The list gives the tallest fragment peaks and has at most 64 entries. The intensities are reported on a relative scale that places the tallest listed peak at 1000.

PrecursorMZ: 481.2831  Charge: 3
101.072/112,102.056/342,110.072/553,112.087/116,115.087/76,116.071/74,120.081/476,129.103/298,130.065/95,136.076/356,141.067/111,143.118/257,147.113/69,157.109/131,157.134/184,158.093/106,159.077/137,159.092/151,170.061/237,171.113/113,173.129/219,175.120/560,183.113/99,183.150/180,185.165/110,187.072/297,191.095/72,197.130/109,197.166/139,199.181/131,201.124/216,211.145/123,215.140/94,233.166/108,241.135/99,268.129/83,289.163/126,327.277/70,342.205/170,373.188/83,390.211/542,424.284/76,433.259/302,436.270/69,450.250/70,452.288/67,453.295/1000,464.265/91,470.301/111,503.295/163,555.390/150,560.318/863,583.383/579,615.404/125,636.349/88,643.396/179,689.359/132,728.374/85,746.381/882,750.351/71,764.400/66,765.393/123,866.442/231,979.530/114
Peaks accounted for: y1 = 175.120, y2 = 289.163, y3 = 390.211, y4 = 503.295, y5 = 560.318, y6 = 689.359, y7 = 746.381, b4 = 470.301, b5 = 583.383, y1-H2O = 157.109, y1-NH3 = 158.093, y3-NH3 = 373.188, y7-H2O = 728.374, b4-H2O = 452.288, b8-NH3++ = 433.259, a3 = 327.277, a5 = 555.390, ILD internal = 342.205, E immonium = 102.056, R-NH3 immonium = 112.087
Shortlist:
  KILDLIGEGLTNR - confident, 99%
Calculated mass: 1440.8300 Da
Error: -1.8 ppm
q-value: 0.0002
Protein match: Transcriptional regulatory protein DevR (DosR) (devR3, A0ABY3Z3P4)
Organism: Streptomyces rimosus

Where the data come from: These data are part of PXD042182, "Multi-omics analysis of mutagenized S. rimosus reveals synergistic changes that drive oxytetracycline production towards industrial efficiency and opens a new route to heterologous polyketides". The sample comes from Streptomyces rimosus subsp. rimosus. The sample: material: cells. Proteins were proteolysed with trypsin. Tandem mass spectra were obtained on Q Exactive HF. Peaks come from MaxQuant's processed lists, in which most multiply charged fragments are given as 1+.